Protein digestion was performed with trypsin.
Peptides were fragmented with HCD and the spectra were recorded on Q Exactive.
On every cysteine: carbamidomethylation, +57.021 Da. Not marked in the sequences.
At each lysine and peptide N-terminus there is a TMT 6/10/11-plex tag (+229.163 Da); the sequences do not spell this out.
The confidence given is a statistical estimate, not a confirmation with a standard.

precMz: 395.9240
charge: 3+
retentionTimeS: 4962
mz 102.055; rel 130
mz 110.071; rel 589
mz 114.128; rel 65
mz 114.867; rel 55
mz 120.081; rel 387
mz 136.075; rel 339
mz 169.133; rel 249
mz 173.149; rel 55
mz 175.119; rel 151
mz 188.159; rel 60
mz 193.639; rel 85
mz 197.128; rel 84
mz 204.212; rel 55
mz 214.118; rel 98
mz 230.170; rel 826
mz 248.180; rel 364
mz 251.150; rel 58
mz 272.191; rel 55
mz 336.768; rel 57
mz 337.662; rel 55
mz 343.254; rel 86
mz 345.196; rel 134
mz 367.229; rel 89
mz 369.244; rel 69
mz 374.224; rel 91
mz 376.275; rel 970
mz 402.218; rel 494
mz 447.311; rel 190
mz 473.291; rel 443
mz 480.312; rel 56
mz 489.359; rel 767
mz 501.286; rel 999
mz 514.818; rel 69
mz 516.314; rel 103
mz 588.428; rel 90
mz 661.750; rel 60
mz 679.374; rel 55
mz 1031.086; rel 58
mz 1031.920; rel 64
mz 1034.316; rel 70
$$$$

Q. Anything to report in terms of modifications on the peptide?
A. None to report.

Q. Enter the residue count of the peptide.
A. Peptide length = 7 residues.

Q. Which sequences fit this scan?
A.
* DGVPVIK | 0.98

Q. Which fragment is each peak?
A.
376.275 y1
489.359 y2
588.428 y3
345.196 b1
402.218 b2
501.286 b3
374.224 a2
473.291 a3
169.133 VP-28 internal
197.128 VP internal
230.170 intact tag

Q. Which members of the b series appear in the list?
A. b1, b2 and b3.

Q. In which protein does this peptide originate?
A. Ragulator complex protein LAMTOR3 (Lamtor3, O88653), residues 28 to 34.

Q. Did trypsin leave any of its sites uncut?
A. No missed sites.

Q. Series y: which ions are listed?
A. y1, y2 and y3.